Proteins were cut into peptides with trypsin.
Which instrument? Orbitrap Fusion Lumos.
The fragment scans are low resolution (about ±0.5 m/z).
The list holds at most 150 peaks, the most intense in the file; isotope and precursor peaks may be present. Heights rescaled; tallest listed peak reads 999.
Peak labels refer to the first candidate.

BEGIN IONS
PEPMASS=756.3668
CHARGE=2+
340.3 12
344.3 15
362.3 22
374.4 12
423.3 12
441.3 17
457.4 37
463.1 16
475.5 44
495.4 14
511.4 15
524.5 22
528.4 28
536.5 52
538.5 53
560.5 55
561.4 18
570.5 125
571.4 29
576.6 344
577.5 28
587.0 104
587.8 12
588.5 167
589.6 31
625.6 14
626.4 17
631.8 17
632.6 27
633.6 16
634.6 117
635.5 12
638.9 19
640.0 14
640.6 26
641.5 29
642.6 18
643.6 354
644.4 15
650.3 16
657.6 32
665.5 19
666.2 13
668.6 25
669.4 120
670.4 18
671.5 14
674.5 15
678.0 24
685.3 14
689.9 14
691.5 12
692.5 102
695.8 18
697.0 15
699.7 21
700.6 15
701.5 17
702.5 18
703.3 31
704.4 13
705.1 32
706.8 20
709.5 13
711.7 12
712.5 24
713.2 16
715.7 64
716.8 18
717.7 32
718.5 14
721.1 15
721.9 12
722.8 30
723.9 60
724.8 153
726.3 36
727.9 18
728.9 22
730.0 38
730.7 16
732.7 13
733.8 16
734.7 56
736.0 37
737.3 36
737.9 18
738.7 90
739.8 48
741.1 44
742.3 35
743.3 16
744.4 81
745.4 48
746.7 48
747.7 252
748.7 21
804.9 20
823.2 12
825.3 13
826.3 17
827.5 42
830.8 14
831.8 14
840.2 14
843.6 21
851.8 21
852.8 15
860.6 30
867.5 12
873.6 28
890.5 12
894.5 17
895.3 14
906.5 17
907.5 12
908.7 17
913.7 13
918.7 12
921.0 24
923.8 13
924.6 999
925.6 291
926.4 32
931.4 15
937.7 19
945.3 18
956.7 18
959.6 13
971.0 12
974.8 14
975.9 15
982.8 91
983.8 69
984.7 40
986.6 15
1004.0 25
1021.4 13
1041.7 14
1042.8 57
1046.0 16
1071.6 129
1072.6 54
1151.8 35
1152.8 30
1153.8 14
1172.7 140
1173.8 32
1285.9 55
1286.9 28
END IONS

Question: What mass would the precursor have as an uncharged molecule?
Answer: Applying (m/z − 1.00728) × 2 yields 1510.719 Da.

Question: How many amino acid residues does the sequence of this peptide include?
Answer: Number of residues: 13.

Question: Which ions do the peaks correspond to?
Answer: 538.5 y4, 669.4 y5, 827.5 y7, 924.6 y8, 1071.6 y9, 1172.7 y10, 587.0 y10++, 643.6 y11++, 588.5 b5, 843.6 b8, 634.6 y11-H2O++, 570.5 b5-H2O, 738.7 b7-H2O, 560.5 a5, 657.6 a6, 747.7 parent-H2O++, 571.4 b5-H2O isotope, 589.6 b5 isotope, 670.4 y5 isotope, 739.8 b7-H2O isotope, 925.6 y8 isotope, 1072.6 y9 isotope, 1173.8 y10 isotope

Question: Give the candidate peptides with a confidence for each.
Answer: LILTM[+15.9949]PASMSM[+15.9949]ER
Est. probability: 0.90
Could also be: LILTM[+15.9949]PASM[+15.9949]SMER, 0.05

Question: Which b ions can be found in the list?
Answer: b5 and b8.

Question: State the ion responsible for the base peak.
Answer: m/z 924.6 is identified as y8, representing the last 8 residues (PASMSMER), charge 1+.

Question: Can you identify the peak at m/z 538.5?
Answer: The peak at m/z 538.5 belongs to y4, i.e. the last 4 residues (SMER), charge 1+.

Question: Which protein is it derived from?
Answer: Cysteine synthase (SELMODRAFT_233668, D8SCV8), residues 76 to 88 (shared; other genes: 1).